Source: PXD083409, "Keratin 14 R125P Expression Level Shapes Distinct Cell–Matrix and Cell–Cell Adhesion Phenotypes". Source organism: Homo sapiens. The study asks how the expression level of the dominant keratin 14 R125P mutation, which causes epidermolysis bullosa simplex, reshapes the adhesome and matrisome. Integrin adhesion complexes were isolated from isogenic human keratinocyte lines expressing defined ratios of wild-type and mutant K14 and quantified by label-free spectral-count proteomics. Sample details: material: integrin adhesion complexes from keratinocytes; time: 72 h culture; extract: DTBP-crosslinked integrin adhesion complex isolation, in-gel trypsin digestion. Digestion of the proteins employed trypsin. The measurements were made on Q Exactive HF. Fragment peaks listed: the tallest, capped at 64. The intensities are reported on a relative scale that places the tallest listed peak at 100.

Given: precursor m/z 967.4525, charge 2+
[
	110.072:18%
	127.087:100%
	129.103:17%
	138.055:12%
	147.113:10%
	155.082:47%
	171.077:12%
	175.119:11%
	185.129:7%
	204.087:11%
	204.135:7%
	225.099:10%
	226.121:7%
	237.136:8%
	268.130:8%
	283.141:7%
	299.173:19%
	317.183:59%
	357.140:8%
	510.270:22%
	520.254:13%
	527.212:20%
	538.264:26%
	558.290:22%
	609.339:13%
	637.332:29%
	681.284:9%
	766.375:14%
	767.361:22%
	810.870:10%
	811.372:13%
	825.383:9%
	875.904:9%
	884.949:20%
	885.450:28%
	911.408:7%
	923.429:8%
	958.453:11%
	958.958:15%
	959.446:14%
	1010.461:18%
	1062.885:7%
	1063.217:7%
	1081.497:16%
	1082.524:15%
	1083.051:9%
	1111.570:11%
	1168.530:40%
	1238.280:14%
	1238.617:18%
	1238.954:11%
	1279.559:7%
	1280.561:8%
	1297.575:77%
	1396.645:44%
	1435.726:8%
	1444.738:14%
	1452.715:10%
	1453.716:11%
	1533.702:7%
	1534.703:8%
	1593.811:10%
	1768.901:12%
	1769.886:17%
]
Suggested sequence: LAESHVESASNM[+31.9898]EQLTR
Posterior probability: 0.85
Molecular formula: C77H128N24O32S; Precursor error: +3.0 ppm; Bond coverage: 10 of 16; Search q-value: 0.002; Protein's organism: Homo sapiens; Order not fixed by the main ion series: L1-A2, N11-T16
Interpreted peaks:
* 110.072 = Imm-H
* 175.119 = y1
* 185.129 = b2
* 510.270 = a5
* 520.254 = b5-H2O
* 538.264 = b5
* 609.339 = a6
* 637.332 = b6
* 766.375 = b7
* 767.361 = y13^2
* 810.870 = y14^2
* 811.372 = y14^2 isotope
* 923.429 = y7
* 958.453 = prec-H2O^2
* 958.958 = prec-H2O^2 isotope
* 1010.461 = y8
* 1081.497 = y9
* 1168.530 = y10
* 1279.559 = y11-H2O
* 1280.561 = y11-H2O isotope
* 1297.575 = y11
* 1396.645 = y12
* 1533.702 = y13
* 1534.703 = y13 isotope